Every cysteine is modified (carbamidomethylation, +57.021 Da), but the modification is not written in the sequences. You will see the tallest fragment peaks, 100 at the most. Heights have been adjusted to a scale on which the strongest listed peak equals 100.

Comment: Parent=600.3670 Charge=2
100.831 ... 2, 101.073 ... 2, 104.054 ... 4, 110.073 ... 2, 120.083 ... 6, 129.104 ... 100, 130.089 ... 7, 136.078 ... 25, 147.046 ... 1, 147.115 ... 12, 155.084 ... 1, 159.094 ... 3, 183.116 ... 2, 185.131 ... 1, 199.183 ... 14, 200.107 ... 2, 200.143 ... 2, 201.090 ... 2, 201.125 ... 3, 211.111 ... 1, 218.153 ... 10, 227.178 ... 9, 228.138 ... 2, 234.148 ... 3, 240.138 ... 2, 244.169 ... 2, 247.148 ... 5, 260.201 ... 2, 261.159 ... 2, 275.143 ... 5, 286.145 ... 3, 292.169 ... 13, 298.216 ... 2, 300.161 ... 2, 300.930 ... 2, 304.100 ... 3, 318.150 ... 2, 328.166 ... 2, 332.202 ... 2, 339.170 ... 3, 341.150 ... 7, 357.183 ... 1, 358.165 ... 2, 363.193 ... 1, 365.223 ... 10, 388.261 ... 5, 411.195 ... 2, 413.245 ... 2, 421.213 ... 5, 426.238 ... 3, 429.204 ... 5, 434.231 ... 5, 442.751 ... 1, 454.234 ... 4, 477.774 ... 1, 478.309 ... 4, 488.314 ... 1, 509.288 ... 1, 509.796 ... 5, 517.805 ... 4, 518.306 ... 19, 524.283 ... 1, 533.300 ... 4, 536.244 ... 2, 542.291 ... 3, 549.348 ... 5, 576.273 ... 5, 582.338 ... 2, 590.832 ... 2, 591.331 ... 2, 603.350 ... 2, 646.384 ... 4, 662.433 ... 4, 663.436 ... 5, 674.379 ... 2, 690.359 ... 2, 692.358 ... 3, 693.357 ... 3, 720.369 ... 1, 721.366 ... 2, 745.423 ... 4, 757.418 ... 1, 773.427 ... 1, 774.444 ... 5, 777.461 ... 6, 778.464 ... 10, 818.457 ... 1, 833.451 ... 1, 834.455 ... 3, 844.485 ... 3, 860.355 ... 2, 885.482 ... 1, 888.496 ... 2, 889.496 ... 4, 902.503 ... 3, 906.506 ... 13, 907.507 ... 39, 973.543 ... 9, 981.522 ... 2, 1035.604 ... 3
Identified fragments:
ion	m/z
y1	147.12
y2	234.15
y3	363.19
y4	434.23
y5	533.30
y6	646.38
y7	774.44
y8	902.50
y9	973.54
b2	227.18
b3	298.22
y1-H2O	129.10
y1-NH3	130.09
y7-NH3	757.42
y8-NH3	885.48
y8-H2O(2+)	442.75
b10-H2O	1035.60
a2	199.18
imm. Q	101.07
Ranked matches:
* LLAQQIVAESK | 90%
PTMs: none; Molecular formula: C53H94N14O17; Monoisotopic mass: 1198.6921 Da; Precursor error: +22.7 ppm; Matched intensity: 36%; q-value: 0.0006
Likely also present: YKEDIALFAK/2 at m/z 599.34, with y2 218.15, b2 292.17, y3 365.22, b3 421.21, y4 478.31, b4 536.24, y5 549.35, y6 662.43, b6 720.37, y7 777.46, b7 833.45, y8 906.51

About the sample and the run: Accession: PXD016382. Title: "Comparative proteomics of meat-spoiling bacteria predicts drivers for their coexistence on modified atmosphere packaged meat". The sample: material: bacterial cells; medium: meat simulation medium; time: exponential growth phase. For digestion, trypsin was used. Which instrument and fragmentation? Q Exactive HF-X and HCD.